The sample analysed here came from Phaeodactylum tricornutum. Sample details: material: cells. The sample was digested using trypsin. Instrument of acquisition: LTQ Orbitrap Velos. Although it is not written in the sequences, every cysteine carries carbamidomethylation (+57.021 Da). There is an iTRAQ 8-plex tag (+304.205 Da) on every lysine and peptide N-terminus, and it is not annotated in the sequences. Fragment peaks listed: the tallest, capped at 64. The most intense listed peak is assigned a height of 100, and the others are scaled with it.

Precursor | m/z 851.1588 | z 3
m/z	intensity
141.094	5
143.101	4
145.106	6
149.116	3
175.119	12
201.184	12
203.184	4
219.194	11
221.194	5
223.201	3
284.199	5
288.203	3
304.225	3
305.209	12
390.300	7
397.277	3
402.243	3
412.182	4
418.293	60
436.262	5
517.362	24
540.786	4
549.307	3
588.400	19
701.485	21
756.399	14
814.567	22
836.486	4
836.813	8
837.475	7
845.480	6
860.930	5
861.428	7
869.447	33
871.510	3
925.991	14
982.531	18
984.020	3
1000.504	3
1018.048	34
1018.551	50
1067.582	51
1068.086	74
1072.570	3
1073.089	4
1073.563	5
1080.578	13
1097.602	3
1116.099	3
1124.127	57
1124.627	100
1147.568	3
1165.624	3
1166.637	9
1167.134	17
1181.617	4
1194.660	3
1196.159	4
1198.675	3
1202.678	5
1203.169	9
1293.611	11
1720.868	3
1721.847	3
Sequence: LVALLPEGQQTPEALRENLR
Est. probability: 99%
Modifications: only the fixed ones; Bonds covered: 11 of 19; Measured neutral mass: 2550.455 Da
Fragment assignments: 175.119 y1, 284.199 int. VAL, 288.203 y2, 390.300 a1, 402.243 y3, 412.182 int. PEGQ, 418.293 b1, 436.262 y7++, 517.362 b2, 540.786 y9-NH3++, 549.307 y9++, 588.400 b3, 701.485 b4, 756.399 y13++, 814.567 b5, 845.480 p-NH3+++, 860.930 y15-NH3++, 861.428 y15-NH3++ M+1, 869.447 y15++, 871.510 y7, 925.991 y16++, 982.531 y17++, 1018.048 y18++, 1018.551 y18++ M+1, 1067.582 y19++, 1068.086 y19++ M+1, 1080.578 y9-NH3, 1097.602 y9, 1124.127 b18-NH3++, 1124.627 b18-NH3++ M+1, 1181.617 y10-NH3, 1720.868 y15-NH3